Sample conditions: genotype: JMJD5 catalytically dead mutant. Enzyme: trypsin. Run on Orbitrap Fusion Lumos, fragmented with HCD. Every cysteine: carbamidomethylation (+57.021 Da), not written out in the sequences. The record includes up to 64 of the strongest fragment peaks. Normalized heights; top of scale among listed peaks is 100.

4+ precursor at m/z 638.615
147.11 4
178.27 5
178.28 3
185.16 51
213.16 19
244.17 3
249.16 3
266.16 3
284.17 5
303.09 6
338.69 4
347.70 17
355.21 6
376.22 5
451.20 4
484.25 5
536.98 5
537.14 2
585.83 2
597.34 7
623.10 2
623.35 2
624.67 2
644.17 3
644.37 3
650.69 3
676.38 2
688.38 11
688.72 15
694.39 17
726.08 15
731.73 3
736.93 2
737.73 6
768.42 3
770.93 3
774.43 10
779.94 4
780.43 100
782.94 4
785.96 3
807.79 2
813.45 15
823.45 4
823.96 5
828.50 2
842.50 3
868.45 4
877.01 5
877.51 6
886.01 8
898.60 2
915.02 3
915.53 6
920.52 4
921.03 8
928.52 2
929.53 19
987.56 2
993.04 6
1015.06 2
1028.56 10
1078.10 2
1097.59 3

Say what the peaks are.
147.11 y1 +K; 284.17 y2 +H; 355.21 y3 +A; 484.25 y4 +E; 597.34 y5 +L; 694.39 y6 +P; 347.70 y6++; 868.45 y8 +SS; 782.94 y15++; 650.69 y18+++ +NRD; 688.38 y19+++ +L; 726.08 y20+++ +I; 780.43 y21+++ +Y; 813.45 y22+++ +V; 213.16 b2 +LV; 376.22 b3 +Y; 987.56 b8; 785.96 b14++; 842.50 b15++ +I; 886.01 b16++ +S; 929.53 b17++ +S; 266.16 y2-H2O; 338.69 y6-H2O++; 774.43 y15-NH3++; 877.01 b16-H2O++; 877.51 b16-NH3++; 920.52 b17-H2O++; 921.03 b17-NH3++; 185.16 a2; 688.72 y19+++ isotope

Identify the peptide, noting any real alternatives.
LVYILNRDAAARLTISSPLEAHK (very strong)

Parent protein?
Splicing factor 3B subunit 3 (SF3B3, Q15393, Homo sapiens), residues 140 to 162 (shared; other genes: 1).

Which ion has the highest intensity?
The ion y21+++ gives the peak at m/z 780.43; it corresponds to the last 21 residues (YILNRDAAARLTISSPLEAHK), charge 3+.